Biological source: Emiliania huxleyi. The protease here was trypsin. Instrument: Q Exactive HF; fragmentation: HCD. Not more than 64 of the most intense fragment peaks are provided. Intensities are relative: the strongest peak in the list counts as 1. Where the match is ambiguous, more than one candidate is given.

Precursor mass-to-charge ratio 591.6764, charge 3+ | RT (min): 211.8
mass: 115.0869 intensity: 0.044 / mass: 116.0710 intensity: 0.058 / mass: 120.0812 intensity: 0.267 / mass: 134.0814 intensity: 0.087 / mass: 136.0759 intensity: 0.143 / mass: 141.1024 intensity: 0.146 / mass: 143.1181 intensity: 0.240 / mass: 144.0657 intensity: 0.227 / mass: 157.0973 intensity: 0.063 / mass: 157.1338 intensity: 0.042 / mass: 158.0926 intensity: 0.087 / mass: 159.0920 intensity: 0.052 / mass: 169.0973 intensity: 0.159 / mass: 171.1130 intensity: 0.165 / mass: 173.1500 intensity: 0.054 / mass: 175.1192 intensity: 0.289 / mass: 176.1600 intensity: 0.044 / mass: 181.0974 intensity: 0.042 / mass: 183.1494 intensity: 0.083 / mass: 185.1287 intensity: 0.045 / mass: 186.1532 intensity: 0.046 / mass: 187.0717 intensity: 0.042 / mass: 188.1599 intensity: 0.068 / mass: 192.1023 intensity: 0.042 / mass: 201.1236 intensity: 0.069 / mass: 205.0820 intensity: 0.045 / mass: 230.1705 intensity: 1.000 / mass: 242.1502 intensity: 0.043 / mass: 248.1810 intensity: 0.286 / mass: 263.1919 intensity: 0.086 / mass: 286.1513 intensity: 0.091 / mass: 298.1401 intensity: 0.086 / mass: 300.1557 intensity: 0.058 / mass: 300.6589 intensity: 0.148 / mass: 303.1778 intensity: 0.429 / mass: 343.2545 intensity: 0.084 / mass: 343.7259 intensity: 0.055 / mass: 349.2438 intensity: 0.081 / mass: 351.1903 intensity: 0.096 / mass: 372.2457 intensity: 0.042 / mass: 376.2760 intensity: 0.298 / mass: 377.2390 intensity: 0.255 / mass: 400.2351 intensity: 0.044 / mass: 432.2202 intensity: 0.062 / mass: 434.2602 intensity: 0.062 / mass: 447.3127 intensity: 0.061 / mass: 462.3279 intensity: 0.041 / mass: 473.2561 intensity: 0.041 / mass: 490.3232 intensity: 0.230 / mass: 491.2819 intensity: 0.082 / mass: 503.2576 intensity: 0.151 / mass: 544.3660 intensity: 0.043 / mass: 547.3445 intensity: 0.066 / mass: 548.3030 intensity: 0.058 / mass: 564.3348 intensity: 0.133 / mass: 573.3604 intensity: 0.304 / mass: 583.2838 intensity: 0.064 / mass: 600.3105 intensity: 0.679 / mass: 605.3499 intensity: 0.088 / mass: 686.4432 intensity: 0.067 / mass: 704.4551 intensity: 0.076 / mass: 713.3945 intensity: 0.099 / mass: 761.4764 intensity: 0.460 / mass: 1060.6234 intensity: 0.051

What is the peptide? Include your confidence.
[TMT6plex]-FLTIGLADLPAEQR
Match confidence: firm

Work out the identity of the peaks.
imm F at 120.08; internal-PA-CO at 141.10; internal-IG-CO at 143.12; internal-LA-CO at 157.13; y1-NH3 at 158.09; internal-PA at 169.10; internal-IG at 171.11; y1 at 175.12; internal-LA at 185.13; internal-AD at 187.07; whole tag at 230.17; internal-GLA at 242.15; y2-NH3 at 286.15; internal-PAE at 298.14; internal-LAD at 300.16; y5++ at 300.66; y2 at 303.18; a1 at 349.24; b1 at 377.24; y3 at 432.22; a2 at 462.33; b2 at 490.32; y4 at 503.26; b3-H2O at 573.36; y5-NH3 at 583.28; y5 at 600.31; b4-H2O at 686.44; b4 at 704.46; y6 at 713.39; b5 at 761.48; b8 at 1060.62